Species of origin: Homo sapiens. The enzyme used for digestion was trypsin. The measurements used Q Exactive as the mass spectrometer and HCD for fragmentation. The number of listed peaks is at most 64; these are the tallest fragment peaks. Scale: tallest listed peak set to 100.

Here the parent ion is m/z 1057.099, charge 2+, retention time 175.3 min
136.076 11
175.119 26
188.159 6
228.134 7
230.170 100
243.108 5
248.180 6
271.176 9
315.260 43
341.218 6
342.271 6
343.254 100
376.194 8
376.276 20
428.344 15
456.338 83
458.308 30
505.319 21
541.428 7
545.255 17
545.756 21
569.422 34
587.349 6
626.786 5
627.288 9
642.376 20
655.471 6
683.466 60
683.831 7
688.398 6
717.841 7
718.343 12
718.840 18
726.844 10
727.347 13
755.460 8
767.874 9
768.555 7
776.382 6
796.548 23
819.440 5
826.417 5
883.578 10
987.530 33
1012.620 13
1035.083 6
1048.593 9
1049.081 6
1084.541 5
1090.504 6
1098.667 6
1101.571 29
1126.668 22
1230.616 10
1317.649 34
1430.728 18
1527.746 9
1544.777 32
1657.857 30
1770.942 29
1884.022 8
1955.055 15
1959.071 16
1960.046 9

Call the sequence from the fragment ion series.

At charge 2+, a precursor m/z of 1057.099 gives a neutral mass of 2112.183 Da.

y ions in order from the C-terminus, measured from water plus a proton (19.018):
y1 175.119: +156.101 = R
y? 458.308: +283.189 = a gap that this step does not resolve
y? 587.349: +129.041 = E
y? 688.398: +101.049 = T
y? 819.440: +131.042 = M
y? 987.530: +168.090 = a gap that could be A + P
y? 1101.571: +114.041 = N
y? 1230.616: +129.045 = E
y? 1317.649: +87.033 = S
y? 1430.728: +113.079 = L/I
y? 1544.777: +114.049 = N
y? 1657.857: +113.080 = L/I
y? 1770.942: +113.085 = L/I
Taking the last y ion from MH+ leaves 342.25 = L/I with the terminal +229.16

For the b series, read from the N-terminus and start from a proton (1.007):
b1 343.254: +342.247 = L/I with the terminal +229.16
b2 456.338: +113.084 = L/I
b3 569.422: +113.084 = L/I
b4 683.466: +114.044 = N
b5 796.548: +113.082 = L/I
b6 883.578: +87.030 = S
b7 1012.620: +129.042 = E
b8 1126.668: +114.048 = N

Result: (+229.16)-LLLNLSEN<gap 168.090>MTE<gap 283.189>R, incomplete where a mass is shown. Read L as L or I.

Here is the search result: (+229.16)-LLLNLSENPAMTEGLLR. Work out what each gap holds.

Gap 168.090 -> PA (168.090)
Gap 283.189 -> GLL (283.190)
Peptide mass: 2112.182 Da (calculated).

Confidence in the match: near certain
Interpreted peaks: 175.12 y1; 228.13 internal-LN; 230.17 whole tag; 271.18 y2-NH3; 315.26 a1; 341.22 internal-LLN; 343.25 b1; 428.34 a2; 456.34 b2; 458.31 y4; 541.43 a3; 569.42 b3; 587.35 y5; 655.47 a4; 683.47 b4; 688.40 y6; 768.56 a5; 796.55 b5; 819.44 y7; 883.58 b6; 987.53 y9; 1012.62 b7; 1048.59 precursor-NH3^2+; 1084.54 y10-NH3; 1098.67 a8; 1101.57 y10; 1126.67 b8; 1230.62 y11; 1317.65 y12; 1430.73 y13; 1527.75 y14-NH3; 1544.78 y14; 1657.86 y15; 1770.94 y16